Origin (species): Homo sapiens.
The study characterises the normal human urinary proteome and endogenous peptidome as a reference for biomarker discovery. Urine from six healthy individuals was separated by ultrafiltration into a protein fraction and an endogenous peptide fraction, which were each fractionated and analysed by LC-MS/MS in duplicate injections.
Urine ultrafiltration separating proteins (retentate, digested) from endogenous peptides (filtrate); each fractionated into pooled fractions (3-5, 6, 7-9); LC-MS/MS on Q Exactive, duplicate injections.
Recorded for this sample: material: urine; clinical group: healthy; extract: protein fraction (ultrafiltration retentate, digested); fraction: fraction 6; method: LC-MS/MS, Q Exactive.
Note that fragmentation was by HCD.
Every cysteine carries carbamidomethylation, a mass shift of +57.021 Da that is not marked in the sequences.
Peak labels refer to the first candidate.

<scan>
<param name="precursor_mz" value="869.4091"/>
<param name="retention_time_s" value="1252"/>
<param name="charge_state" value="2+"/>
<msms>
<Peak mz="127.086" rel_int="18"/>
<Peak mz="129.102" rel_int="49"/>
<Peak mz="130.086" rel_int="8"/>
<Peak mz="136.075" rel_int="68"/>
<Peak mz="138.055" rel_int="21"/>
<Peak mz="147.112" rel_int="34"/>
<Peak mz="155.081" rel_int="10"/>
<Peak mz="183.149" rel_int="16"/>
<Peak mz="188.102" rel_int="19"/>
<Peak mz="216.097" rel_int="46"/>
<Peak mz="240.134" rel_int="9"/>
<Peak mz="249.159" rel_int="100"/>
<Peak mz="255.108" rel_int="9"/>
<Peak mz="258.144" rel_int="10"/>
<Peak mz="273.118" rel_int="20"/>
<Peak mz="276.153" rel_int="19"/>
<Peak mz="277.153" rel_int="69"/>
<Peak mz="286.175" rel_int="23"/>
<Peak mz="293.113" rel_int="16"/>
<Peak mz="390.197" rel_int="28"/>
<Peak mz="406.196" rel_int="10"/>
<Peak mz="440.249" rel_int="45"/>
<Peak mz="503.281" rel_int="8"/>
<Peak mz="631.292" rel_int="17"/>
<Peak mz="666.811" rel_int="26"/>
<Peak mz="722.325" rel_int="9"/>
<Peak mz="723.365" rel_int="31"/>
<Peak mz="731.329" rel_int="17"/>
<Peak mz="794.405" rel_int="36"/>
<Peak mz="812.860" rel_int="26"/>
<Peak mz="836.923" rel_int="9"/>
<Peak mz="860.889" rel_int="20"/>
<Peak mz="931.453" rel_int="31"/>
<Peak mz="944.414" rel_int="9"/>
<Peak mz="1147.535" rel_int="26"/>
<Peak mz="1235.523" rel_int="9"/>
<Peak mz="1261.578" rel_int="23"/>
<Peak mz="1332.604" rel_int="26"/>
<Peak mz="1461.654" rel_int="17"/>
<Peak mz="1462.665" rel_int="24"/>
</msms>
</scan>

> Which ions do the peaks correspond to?
y1 +K = 147.112, y2 +E = 276.153, y3 +N = 390.197, y4 +L = 503.281, y6 +GY = 723.365, y7 +A = 794.405, y8 +H = 931.453, y10 +SE = 1147.535, y11 +N = 1261.578, y11^2 = 631.292, y12 +A = 1332.604, y12^2 = 666.811, y13 +E = 1461.654, y13^2 = 731.329, y14^2 +Y = 812.860, b2 +LY = 277.153, b3 +E = 406.196, b8 = 944.414, b11 +AGY = 1235.523, b13 +LN = 1462.665, y1-H2O = 129.102, y1-NH3 = 130.086, y2-H2O = 258.144, y13-H2O^2 = 722.325, a2 = 249.159, parent-NH3^2 = 860.889, internal ANS-H2O = 255.108, internal ANS = 273.118, internal YE = 293.113, immonium Y = 136.075

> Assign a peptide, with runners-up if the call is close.
LYEANSEHAGYLNEK
Conf.: 0.99
Other candidates: none close

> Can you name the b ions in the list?
b2, b3, b8, b11 and b13.